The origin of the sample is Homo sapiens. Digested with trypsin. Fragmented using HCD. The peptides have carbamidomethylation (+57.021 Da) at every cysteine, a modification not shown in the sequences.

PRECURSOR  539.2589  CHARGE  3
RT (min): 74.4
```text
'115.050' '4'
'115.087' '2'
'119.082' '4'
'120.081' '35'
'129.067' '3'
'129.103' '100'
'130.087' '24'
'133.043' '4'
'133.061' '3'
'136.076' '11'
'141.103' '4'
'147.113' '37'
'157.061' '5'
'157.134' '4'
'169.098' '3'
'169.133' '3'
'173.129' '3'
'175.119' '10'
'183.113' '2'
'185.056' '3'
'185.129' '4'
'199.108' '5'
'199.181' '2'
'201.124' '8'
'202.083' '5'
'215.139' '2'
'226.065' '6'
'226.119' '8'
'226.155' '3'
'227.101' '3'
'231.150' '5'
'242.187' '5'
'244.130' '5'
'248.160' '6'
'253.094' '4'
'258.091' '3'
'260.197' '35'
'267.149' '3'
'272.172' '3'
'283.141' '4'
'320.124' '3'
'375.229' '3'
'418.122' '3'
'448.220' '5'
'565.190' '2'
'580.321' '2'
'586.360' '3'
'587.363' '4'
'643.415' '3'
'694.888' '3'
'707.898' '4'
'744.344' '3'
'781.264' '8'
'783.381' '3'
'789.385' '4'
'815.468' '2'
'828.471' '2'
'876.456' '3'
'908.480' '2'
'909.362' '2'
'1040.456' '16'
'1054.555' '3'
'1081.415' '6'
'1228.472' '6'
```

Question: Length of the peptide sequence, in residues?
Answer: 13 residues.

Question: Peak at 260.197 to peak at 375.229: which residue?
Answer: It works out to 115.032, which fits aspartate (D) (residue mass 115.027).

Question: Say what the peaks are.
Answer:
mz,ion
120.081,Imm-F
129.103,y1-H2O
130.087,y1-NH3
133.043,Imm-C(cam)
147.113,y1
242.187,y2-H2O
260.197,y2
320.124,int FGD
375.229,y3
418.122,int PCC
448.220,b4
565.190,int PCCF
744.344,y12²⁺
781.264,int PCCFTD
1040.456,y8

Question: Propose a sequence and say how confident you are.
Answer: KFGDKPCCFTDLK (very high)

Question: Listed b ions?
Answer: b4.